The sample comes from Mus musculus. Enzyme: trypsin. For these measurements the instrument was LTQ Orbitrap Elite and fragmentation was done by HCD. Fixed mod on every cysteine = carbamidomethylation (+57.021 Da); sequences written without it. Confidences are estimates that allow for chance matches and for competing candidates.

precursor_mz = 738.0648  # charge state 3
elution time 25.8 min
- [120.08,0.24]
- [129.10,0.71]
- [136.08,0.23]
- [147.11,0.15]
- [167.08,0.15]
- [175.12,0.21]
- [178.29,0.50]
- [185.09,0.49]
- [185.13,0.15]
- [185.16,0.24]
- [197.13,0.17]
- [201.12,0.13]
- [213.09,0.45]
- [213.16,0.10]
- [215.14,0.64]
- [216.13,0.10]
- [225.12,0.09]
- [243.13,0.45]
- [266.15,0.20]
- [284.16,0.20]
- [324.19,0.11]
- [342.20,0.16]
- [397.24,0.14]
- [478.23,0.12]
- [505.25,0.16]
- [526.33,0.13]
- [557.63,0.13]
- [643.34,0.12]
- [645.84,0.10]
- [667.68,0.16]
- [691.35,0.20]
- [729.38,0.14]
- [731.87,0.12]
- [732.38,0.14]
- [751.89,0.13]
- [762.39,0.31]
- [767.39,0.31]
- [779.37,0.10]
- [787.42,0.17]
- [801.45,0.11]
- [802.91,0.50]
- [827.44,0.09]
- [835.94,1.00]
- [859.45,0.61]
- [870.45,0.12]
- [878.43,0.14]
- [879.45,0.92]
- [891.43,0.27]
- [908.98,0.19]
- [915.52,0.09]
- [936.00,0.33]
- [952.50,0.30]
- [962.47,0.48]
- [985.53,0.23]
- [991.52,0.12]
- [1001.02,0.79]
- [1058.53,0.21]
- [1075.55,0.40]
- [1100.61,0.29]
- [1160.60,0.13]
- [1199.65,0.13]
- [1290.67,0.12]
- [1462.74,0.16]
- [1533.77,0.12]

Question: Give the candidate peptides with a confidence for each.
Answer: {"EIVISPASDTVGELEQQLKR": "firm"}

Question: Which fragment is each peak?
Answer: 175.12 = y1 | 215.14 = a2 | 225.12 = b2-18 | 243.13 = b2 | 324.19 = b3-18 | 342.20 = b3 | 397.24 = internal VISP | 732.38 = precursor-17^3 | 751.89 = y13^2 | 787.42 = y14^2 | 801.45 = y6 | 835.94 = y15^2 | 870.45 = y16-18^2 | 879.45 = y16^2 | 936.00 = y17^2 | 985.53 = y18^2 | 1100.61 = y9

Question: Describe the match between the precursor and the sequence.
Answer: Referenced to the computed m/z of 738.0655, the error is -1.0 ppm.